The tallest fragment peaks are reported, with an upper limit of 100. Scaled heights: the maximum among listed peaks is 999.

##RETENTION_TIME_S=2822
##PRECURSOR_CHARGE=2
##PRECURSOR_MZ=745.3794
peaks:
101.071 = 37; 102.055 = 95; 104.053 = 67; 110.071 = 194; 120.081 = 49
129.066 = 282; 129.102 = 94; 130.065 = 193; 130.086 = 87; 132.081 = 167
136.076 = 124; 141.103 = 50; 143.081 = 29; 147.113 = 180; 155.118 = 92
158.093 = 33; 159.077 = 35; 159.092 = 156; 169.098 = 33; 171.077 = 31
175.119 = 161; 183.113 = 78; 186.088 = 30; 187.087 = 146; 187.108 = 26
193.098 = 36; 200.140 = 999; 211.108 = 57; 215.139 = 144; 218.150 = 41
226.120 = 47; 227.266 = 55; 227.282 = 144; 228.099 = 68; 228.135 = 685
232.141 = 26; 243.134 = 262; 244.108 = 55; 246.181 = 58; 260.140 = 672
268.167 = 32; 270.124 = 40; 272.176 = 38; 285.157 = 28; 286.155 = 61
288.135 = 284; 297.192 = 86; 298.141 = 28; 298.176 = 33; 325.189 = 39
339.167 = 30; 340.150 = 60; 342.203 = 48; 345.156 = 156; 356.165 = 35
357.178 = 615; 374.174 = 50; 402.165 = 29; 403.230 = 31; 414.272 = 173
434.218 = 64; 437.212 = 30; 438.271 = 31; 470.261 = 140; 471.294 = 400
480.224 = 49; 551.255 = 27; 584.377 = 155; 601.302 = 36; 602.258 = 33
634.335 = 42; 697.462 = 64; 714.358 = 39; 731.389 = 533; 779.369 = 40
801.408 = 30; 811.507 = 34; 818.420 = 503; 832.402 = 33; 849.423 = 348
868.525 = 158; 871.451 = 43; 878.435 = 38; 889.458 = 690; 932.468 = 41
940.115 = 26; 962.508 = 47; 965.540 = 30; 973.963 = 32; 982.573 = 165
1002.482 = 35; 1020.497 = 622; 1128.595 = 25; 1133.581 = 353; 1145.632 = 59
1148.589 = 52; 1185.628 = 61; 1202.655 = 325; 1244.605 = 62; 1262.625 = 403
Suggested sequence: NIELMASPSIMQR (prob. 99%)
Mods: none
Chemical formula: C62H108N18O20S2
Calculated monoisotopic mass: 1488.7429 Da
Precursor mass error: +0.9 ppm
Neutral mass: 1488.744 Da
Residues whose order the peaks leave open: N1-I2, S9-I10, M11-Q12
Ions assigned: 175.119 y1, 434.218 y3, 634.335 y5, 731.389 y6, 818.420 y7, 889.458 y8, 1020.497 y9, 1133.581 y10, 1262.625 y11, 228.135 b2, 357.178 b3, 470.261 b4, 601.302 b5, 158.093 y1-17, 286.155 y2-17, 714.358 y6-17, 871.451 y8-18, 1002.482 y9-18, 1244.605 y11-18, 211.108 b2-17, 339.167 b3-18, 340.150 b3-17, 200.140 a2, 159.077 AS internal, 215.139 IE-28 internal, 243.134 IE internal, 298.176 PSI internal, 356.165 ELM-18 internal, 374.174 ELM internal, 101.071 imm Q, 102.055 imm E, 104.053 imm M

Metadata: Digestion enzyme: trypsin. Fragmented by HCD.